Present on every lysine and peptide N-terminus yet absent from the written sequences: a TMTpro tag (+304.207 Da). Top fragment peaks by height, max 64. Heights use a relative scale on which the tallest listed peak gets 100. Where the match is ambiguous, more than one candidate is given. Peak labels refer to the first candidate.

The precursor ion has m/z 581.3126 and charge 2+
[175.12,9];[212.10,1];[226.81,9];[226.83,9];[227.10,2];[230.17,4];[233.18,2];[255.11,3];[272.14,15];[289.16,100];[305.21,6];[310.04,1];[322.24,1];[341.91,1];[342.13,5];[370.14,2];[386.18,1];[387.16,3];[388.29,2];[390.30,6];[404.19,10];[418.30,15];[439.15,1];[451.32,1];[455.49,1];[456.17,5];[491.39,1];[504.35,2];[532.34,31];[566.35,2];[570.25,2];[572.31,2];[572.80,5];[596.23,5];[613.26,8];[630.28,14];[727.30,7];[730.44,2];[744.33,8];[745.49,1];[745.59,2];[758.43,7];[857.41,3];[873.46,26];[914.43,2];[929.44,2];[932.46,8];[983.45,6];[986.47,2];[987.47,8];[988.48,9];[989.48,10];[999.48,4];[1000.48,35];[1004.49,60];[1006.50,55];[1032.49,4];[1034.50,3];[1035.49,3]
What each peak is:
* 175.12 = y1+
* 289.16 = y2+
* 404.19 = y3+
* 630.28 = y5+
* 744.33 = y6+
* 418.30 = b1+
* 532.34 = b2+
* 758.43 = b4+
* 873.46 = b5+
* 272.14 = y2-NH3+
* 386.18 = y3-H2O+
* 387.16 = y3-NH3+
* 613.26 = y5-NH3+
* 727.30 = y6-NH3+
* 390.30 = a1+
* 504.35 = a2+
* 730.44 = a4+
* 572.31 = precursor-H2O++
* 572.80 = precursor-NH3++
* 212.10 = internal-NP
* 227.10 = internal-PE
* 342.13 = internal-PED
* 456.17 = internal-NPED
* 305.21 = tag ion
Proposed peptide: LNPEDNR 95%
Modified residues: only the fixed ones | Calculated mass: 1160.6110 Da | Mass error: -0.3 ppm | Share of listed intensity explained: 52% | Cleavages seen: 5 of 6 | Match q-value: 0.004 | Precursor neutral mass: 1160.611 Da | Order taken from the database: P3-E4

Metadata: Cleavage enzyme: trypsin. Instrument: Orbitrap Fusion Lumos.